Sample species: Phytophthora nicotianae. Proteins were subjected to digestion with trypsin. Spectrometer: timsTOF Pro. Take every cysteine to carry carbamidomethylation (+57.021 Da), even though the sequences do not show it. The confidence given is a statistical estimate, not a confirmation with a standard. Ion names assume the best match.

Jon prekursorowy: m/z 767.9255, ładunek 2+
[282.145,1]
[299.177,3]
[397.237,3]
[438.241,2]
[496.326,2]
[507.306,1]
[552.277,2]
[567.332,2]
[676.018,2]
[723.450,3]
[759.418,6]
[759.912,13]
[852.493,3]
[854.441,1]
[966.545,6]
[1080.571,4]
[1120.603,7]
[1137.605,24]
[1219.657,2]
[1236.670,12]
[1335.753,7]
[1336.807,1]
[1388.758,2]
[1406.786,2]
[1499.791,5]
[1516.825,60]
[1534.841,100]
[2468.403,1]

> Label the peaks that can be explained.
1534.841 → p
1137.605 → y10
1236.670 → y11
1335.753 → y12
759.418 → p-NH3++
966.545 → y8
1080.571 → y9
723.450 → y6
299.177 → b3
852.493 → y7
1406.786 → y13
1219.657 → y11-NH3
1388.758 → y13-H2O
496.326 → y4
552.277 → b6-NH3
438.241 → b5-NH3
282.145 → b3-NH3

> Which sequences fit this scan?
1. QAVVGNNENLVIHK, probability 99%

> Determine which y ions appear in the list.
y4, y6, y7, y8, y9, y10, y11, y12 and y13.